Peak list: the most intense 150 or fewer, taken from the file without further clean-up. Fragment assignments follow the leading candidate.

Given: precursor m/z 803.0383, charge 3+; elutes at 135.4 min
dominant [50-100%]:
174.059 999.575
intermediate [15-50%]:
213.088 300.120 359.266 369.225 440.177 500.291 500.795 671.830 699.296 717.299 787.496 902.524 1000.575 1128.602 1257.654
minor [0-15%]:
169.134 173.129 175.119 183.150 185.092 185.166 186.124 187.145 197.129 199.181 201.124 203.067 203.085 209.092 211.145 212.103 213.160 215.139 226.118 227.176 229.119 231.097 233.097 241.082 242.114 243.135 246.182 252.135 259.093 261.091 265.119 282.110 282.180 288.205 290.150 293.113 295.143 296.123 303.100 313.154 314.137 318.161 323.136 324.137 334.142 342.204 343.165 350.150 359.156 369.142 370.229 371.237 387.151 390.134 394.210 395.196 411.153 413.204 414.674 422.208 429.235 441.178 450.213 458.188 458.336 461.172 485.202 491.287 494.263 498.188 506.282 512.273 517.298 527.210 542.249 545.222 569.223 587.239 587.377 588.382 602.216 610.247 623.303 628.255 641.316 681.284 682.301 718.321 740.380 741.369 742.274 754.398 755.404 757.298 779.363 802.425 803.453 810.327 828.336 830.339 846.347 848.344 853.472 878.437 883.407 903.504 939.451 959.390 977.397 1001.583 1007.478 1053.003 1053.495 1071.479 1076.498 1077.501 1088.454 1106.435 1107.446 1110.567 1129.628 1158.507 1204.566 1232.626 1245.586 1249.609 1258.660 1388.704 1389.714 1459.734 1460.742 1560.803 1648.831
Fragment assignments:
ion	m/z
y2 +VK	246.182
y3 +L	359.266
y4 +V	458.336
y5 +E	587.377
y7 +SL	787.496
y8 +D	902.524
y9 +P	999.575
y9++	500.291
y11 +EE	1257.654
y12 +M	1388.704
y13 +A	1459.734
y14 +T	1560.803
y20++	1053.003
b1 +(+42.01)-M	174.059
b2 +E	303.100
b5 +PSD	602.216
y9-H2O++	491.287
b7-H2O	742.274
int. PSD-H2O	282.110
int. EPS-H2O	296.123
int. PSD	300.120
int. EPS	314.137
int. LEV	342.204
int. PSDS	387.151
int. MEE	390.134
int. PDSL	413.204
int. SLEV	429.235
int. PSDSA	458.188
int. AMEE	461.172
int. PDSLE	542.249
int. PSDSAS	545.222
int. PDSLEV	641.316
y9++ isotope	500.795
y5 isotope	588.382
y9 isotope	1000.575
y9 2nd isotope	1001.583
y11 isotope	1258.660
y12 isotope	1389.714
y13 isotope	1460.742
Hits:
1. (+42.01)-MEPSDSASTAMEEPDSLEVLVK, firm
Modifications: acetylation on the N-terminus; Monoisotopic mass: 2406.0818 Da; Precursor error: +4.7 ppm; Explained intensity: 42%; Protein match: Large proline-rich protein BAG6 (Bag6, Q9Z1R2); Neutral mass: 2406.093 Da; Order not fixed by the main ion series: P3-D5, S6-S8, S16-L17, V21-K22

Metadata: The sample was sourced from Mus musculus. Digested with trypsin. Peptides were fragmented with HCD and the spectra were recorded on Q Exactive Plus.